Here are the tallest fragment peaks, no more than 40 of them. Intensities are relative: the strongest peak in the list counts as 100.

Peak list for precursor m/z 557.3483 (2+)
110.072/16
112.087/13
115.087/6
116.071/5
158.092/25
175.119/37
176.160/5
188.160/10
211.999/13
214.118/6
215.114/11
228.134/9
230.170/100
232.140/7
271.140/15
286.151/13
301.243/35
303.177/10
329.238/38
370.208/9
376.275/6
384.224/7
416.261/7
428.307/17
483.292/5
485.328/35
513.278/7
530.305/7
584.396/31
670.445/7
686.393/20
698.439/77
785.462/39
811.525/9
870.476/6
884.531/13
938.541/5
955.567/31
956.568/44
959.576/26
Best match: (+229.16)-VVGVNIAGR (0.99)
Elemental formula: C46[13C]4H89N14[15N]O13 | Monoisotopic mass: 1112.6869 Da | Error: -4.3 ppm | Matched intensity: 75% | Bonds covered: 8 of 8 | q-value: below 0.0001 | Protein: Myosin-binding protein C, fast-type (MYBPC2, A0A3Q2KR66) | Residues: 880-888 | Taxon: Equus caballus | Observed mass: 1112.682 Da
Explained peaks:
112.09  R-NH3 immonium
158.09  y1-NH3
175.12  y1
214.12  int(VN)
215.11  y2-NH3
228.13  int(NI)
230.17  whole tag
232.14  y2
271.14  int(GVN)
286.15  y3-NH3
301.24  a1
303.18  y3
329.24  b1
370.21  int(VGVN)
384.22  int(GVNI)
416.26  y4
428.31  b2
485.33  b3
513.28  y5-NH3
530.31  y5
584.40  b4
670.45  a5
686.39  y7
698.44  b5
785.46  y8
811.53  b6

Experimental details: Sample organism: Equus caballus. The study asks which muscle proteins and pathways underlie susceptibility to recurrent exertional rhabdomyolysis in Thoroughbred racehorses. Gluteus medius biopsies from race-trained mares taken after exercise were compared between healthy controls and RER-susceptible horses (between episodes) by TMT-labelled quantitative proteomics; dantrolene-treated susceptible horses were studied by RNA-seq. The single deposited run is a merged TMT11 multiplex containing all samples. Sample details: strain: Thoroughbred; material: gluteus medius muscle; mixed groups: 5 RER-susceptible and 5 control horses in one TMT11 multiplex. Protein digestion was performed with trypsin. MS used: Q Exactive HF.